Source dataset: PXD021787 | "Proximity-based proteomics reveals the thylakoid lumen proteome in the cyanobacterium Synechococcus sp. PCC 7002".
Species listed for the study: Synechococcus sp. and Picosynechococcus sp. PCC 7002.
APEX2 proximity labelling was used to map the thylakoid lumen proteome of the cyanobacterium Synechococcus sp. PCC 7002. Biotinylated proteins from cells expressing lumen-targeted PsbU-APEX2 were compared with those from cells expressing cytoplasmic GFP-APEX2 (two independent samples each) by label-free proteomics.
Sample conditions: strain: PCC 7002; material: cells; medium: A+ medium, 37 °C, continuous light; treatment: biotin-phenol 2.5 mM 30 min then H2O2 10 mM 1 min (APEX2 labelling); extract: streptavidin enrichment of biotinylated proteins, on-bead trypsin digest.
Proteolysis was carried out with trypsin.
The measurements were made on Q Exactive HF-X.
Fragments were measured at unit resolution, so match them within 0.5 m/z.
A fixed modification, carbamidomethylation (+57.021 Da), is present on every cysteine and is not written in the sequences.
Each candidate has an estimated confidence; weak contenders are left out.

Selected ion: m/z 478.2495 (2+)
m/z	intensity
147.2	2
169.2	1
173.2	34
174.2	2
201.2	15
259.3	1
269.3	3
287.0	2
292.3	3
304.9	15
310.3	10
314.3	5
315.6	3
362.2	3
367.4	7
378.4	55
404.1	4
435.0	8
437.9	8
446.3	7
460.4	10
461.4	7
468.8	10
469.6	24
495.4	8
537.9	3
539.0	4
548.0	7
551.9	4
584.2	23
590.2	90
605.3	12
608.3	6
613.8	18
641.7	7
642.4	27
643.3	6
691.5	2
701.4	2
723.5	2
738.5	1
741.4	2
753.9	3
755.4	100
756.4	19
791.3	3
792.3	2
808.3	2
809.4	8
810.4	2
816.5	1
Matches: {"SLLM[+15.9949]QGYK": "99%"}
Molecular formula: C42H70N10O13S
Theoretical neutral mass: 954.4845 Da
Precursor error: -0.0 ppm
Share of listed intensity explained: 56%
Bond coverage: 7 of 7
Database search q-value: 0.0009
Protein match: Carboxysome assembly protein CcmM (ccmM, O30711)
Residues: 587-594
Observed mass: 954.484 Da
Order taken from the database: none
What each peak is: y1 (147.2), y2 (310.3), y3 (367.4), y4 (495.4), y5 (642.4), y6 (755.4), y6++ (378.4), y7++ (435.0), b2 (201.2), b3 (314.3), b4 (461.4), b7 (809.4), y2-H2O (292.3), a2 (173.2), parent-H2O++ (469.6), y5 13C (643.3), y6 13C (756.4), b7 13C (810.4)